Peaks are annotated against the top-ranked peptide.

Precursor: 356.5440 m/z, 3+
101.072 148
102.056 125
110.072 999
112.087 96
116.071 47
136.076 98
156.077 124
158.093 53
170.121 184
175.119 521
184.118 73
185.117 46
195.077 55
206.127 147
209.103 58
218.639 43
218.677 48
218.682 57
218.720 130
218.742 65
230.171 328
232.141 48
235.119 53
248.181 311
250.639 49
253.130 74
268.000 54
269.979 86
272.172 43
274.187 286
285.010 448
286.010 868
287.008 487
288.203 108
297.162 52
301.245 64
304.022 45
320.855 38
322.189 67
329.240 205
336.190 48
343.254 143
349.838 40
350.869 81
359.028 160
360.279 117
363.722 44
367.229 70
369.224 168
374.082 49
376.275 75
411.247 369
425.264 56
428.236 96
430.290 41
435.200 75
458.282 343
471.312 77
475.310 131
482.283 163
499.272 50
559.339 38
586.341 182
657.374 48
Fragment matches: imm(Q) = 101.072, imm(E) = 102.056, imm(H) = 110.072, imm(R-NH3) = 112.087, y1-NH3 = 158.093, y1 = 175.119, y3++ = 206.127, tag ion = 230.171, y2 = 274.187, y5-NH3++ = 297.162, a1 = 301.245, b1 = 329.240, parent-NH3+++ = 350.869, y3 = 411.247, a2 = 430.290, b2 = 458.282, y4 = 482.283, b3 = 586.341, b4 = 657.374
Peptide call: [TMT6plex]-VEQAHVR (almost certain)
Formula: C43[13C]4H79N14[15N]O13
Bond coverage: 6 of 6
Measured neutral mass: 1066.610 Da
Order not fixed by the main ion series: none

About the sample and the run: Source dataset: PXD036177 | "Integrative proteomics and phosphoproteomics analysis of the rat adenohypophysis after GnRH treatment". Sample organism: Rattus norvegicus. Recorded for this sample: material: adenohypophysis; multiplexed conditions: negative control and GnRH (gonadorelin) treated. Protein cleavage by trypsin. Tandem mass spectra were obtained on Q Exactive HF by means of HCD fragmentation.